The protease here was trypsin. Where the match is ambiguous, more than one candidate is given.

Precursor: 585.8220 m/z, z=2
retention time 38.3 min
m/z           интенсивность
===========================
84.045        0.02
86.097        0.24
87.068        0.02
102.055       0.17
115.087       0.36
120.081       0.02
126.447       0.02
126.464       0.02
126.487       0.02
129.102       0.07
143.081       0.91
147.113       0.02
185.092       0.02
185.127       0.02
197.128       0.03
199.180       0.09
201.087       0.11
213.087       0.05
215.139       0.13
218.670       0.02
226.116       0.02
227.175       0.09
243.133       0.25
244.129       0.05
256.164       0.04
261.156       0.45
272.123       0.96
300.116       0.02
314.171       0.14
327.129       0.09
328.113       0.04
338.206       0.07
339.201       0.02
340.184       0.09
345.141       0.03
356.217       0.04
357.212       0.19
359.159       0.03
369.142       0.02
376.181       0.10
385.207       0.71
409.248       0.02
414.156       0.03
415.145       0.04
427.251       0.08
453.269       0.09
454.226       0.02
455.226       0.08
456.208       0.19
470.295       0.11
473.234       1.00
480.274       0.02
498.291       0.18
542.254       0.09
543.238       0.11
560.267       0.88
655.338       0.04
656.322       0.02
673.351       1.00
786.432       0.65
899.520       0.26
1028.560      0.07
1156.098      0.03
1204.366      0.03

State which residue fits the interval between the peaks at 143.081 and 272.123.
The gap comes to 129.042. The residue that fits is glutamate (E), residue mass 129.043.

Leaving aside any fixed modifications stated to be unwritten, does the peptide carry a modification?
None.

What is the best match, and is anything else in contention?
* AAELIISPDNK: 99%

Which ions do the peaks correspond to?
84.045 → imm E-H2O
86.097 → imm L/I
102.055 → imm E
115.087 → a2
129.102 → y1-H2O
143.081 → b2
147.113 → y1
185.092 → internal-SP
199.180 → internal-LI-CO
201.087 → internal-AE
213.087 → internal-PD
215.139 → internal-EL-CO
227.175 → internal-LI
243.133 → internal-EL
244.129 → a3
261.156 → y2
272.123 → b3
300.116 → internal-SPD
314.171 → internal-AEL
327.129 → internal-PDN
338.206 → internal-ELI-H2O
356.217 → internal-ELI
357.212 → a4
359.159 → y3-NH3
376.181 → y3
385.207 → b4
455.226 → y4-H2O
456.208 → y4-NH3
470.295 → a5
473.234 → y4
498.291 → b5
542.254 → y5-H2O
543.238 → y5-NH3
560.267 → y5
655.338 → y6-H2O
656.322 → y6-NH3
673.351 → y6
786.432 → y7
899.520 → y8
1028.560 → y9

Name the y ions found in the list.
y1, y2, y3, y4, y5, y6, y7, y8 and y9.